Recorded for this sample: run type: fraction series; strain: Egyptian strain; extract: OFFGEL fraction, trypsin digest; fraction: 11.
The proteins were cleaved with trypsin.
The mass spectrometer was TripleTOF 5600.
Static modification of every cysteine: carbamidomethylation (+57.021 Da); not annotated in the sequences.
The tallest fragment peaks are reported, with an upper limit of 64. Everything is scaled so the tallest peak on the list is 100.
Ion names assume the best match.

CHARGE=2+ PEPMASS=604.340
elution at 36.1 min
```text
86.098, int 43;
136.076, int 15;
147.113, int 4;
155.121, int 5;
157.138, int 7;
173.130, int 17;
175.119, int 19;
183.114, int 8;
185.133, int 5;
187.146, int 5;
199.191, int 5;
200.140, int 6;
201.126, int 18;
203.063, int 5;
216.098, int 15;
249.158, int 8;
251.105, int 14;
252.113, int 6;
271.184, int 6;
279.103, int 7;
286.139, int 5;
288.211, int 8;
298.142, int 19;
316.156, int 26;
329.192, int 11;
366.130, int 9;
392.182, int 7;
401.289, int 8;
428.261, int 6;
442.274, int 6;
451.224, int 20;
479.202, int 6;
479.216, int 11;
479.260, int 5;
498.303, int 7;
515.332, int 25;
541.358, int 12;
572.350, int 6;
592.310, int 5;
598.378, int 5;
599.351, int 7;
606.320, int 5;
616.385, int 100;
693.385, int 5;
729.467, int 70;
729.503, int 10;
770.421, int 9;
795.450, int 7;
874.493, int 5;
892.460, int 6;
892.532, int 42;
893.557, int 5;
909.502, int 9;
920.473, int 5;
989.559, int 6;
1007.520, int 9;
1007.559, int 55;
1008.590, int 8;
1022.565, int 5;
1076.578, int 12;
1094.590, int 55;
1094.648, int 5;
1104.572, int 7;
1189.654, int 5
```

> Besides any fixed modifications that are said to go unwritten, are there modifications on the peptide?
No modifications to list.

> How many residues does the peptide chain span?
Length: 10 residues.

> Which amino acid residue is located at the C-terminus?
Residue: arginine (R).

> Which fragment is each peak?
y1 +R: 175.119
y3 +LI: 401.289
y4 +N: 515.332
y5 +T: 616.385
y6 +I: 729.467
y7 +Y: 892.532
y8 +D: 1007.559
y9 +S: 1094.590
b2 +LS: 201.126
b3 +D: 316.156
b4 +Y: 479.216
b5 +I: 592.310
b8 +TNL: 920.473
y4-NH3: 498.303
y5-H2O: 598.378
y5-NH3: 599.351
y8-H2O: 989.559
y9-H2O: 1076.578
b2-H2O: 183.114
b3-H2O: 298.142
a2: 173.130
a4: 451.224
internal TN: 216.098
internal SDY: 366.130
internal DYI: 392.182
imm. L/I: 86.098
imm. Y: 136.076

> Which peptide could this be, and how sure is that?
LSDYITNLIR [99%]

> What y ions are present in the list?
y1, y3, y4, y5, y6, y7, y8 and y9.

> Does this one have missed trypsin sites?
Missed cleavages: none.

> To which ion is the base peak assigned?
The identity of the m/z 616.385 peak is y5: the last 5 residues (TNLIR), charge 1+.